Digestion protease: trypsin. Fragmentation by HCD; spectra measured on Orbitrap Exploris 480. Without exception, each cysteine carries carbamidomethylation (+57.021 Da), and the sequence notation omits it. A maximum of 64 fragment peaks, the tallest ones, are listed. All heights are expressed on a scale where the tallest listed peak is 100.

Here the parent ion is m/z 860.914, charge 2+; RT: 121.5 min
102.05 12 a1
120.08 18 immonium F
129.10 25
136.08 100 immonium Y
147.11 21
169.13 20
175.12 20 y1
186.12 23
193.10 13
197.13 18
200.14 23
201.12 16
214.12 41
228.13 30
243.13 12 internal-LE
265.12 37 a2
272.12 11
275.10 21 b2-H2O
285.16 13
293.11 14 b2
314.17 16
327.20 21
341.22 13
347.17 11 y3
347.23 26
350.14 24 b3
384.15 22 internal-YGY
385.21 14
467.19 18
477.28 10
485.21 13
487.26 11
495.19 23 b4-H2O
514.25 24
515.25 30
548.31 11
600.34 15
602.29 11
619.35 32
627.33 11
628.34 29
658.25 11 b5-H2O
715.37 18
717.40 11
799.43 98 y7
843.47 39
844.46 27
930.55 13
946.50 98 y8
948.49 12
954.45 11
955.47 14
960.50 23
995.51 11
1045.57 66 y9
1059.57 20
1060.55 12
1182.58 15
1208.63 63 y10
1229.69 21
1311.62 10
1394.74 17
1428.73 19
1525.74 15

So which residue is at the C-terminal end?
R = arginine.

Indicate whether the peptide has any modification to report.
No, there is none to report.

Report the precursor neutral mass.
1719.813 Da, the result of (m/z minus 1.00728) times 2.

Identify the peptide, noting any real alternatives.
EYGYYVFPLLEGDR (confidence 99%)